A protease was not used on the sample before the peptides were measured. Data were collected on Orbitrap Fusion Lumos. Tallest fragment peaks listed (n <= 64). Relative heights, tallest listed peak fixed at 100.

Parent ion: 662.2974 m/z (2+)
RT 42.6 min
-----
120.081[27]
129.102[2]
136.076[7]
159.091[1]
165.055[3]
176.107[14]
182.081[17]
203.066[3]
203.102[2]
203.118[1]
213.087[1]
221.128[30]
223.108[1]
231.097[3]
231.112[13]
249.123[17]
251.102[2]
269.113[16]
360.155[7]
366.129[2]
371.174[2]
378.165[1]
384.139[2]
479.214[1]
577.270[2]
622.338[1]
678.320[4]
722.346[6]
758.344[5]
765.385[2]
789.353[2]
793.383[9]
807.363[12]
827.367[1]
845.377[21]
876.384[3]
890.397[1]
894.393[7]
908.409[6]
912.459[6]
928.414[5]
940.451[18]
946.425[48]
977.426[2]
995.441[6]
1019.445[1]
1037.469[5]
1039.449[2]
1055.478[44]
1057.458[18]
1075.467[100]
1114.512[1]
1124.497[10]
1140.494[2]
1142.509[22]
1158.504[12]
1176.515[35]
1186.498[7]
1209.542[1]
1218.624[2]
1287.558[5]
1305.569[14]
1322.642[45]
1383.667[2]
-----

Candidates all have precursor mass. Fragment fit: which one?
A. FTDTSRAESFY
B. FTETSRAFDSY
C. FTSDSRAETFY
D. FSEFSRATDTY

Answer: B
How many b and y ions match? 7 for A, 16 for B, 7 for C and 3 for D.

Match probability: 99%
Annotated peaks: 1075.467 -> y9 | 946.425 -> y8 | 1055.478 -> b9 | 1176.515 -> y10 | 221.128 -> a2 | 120.081 -> imm F | 1142.509 -> b10 | 845.377 -> y7 | 940.451 -> b8 | 1057.458 -> y9-H2O | 249.123 -> b2 | 182.081 -> y1 | 269.113 -> y2 | 231.112 -> b2-H2O | 1158.504 -> y10-H2O | 1124.497 -> b10-H2O | 793.383 -> b7 | 360.155 -> b3-H2O | 136.076 -> imm Y | 912.459 -> a8 | 722.346 -> b6 | 758.344 -> y6 | 1037.469 -> b9-H2O | 928.414 -> y8-H2O | 231.097 -> internal TE | 203.066 -> internal DS | 366.129 -> y3-H2O | 203.102 -> internal TE-CO | 765.385 -> a7 | 384.139 -> y3 | 251.102 -> y2-H2O | 213.087 -> internal TE-H2O | 827.367 -> y7-H2O | 378.165 -> b3 | 479.214 -> b4 | 1114.512 -> a10